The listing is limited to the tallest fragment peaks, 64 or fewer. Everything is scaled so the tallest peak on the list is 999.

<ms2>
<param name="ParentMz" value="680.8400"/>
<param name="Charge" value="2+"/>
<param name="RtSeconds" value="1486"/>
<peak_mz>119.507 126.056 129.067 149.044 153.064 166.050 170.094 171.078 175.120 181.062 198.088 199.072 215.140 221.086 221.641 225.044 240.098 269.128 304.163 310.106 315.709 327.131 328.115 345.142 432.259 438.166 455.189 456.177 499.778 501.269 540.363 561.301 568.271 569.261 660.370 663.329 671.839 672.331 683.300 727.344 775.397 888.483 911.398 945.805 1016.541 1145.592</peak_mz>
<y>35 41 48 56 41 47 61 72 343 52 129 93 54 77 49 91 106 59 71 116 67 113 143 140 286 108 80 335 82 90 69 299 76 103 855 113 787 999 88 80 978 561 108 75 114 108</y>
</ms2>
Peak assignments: 175.120 (y1), 304.163 (y2), 432.259 (y3), 561.301 (y4), 660.370 (y5), 775.397 (y6), 888.483 (y7), 1016.541 (y8), 1145.592 (y9), 345.142 (b3), 198.088 (b2-18), 199.072 (b2-17), 327.131 (b3-18), 328.115 (b3-17), 455.189 (b4-18), 456.177 (b4-17), 568.271 (b5-18), 569.261 (b5-17), 683.300 (b6-18), 671.839 (prec-18^2), 672.331 (prec-17^2)
Possible sequences: {"QSEQLDVEKER": "high, 99%"}
Modified residues: none; Elemental formula: C55H93N17O23; Calculated monoisotopic mass: 1359.6630 Da; Precursor mass error: +1.8 ppm; Protein match: GRIP and coiled-coil domain-containing protein 2 (GCC2, Q8IWJ2); Observed mass: 1359.665 Da; Order not fixed by the main ion series: Q1-S2

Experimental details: Material from Homo sapiens was analysed. The digestion used trypsin. Precursor fragmentation: HCD.